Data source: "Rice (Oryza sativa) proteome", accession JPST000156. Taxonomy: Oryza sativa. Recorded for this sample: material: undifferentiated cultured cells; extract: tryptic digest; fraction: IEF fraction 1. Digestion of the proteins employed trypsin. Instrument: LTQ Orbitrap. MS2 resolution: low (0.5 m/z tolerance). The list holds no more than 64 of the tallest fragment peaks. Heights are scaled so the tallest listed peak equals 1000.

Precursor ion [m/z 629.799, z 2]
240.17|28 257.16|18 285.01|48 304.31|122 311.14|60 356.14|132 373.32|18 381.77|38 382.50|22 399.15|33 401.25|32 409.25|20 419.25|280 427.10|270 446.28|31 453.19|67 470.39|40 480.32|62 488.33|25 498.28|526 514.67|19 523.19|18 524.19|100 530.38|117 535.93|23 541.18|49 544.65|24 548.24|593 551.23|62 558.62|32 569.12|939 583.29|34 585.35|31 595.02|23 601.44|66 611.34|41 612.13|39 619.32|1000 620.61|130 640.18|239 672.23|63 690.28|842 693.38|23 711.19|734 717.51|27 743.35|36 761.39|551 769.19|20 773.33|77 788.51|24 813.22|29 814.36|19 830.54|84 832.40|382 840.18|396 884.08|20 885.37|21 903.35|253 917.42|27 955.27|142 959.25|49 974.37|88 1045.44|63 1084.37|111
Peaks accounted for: 304.31 -> y2 +ER; 419.25 -> y3 +D; 548.24 -> y4 +E; 619.32 -> y5 +A; 690.28 -> y6 +A; 761.39 -> y7 +A; 832.40 -> y8 +A; 903.35 -> y9 +A; 974.37 -> y10 +A; 1045.44 -> y11 +A; 285.01 -> b4; 356.14 -> b5 +A; 427.10 -> b6 +A; 498.28 -> b7 +A; 569.12 -> b8 +A; 640.18 -> b9 +A; 711.19 -> b10 +A; 840.18 -> b11 +E; 955.27 -> b12 +D; 1084.37 -> b13 +E; 401.25 -> y3-H2O; 672.23 -> y6-H2O; 743.35 -> y7-H2O; 885.37 -> y9-H2O; 409.25 -> b6-H2O; 480.32 -> b7-H2O; 551.23 -> b8-H2O; 693.38 -> b10-H2O; 399.15 -> a6; 620.61 -> parent-H2O 2+
Plausible peptides:
1) AAAAAAAAAAEDER, probability 0.99
Mods: none
Explained intensity: 86%
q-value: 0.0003
Protein: Os01g0698000 protein (Os01g0698000, Q8LJ05)
Position in protein: 292-305
Observed mass: 1257.583 Da
Order not shown by the fragments: none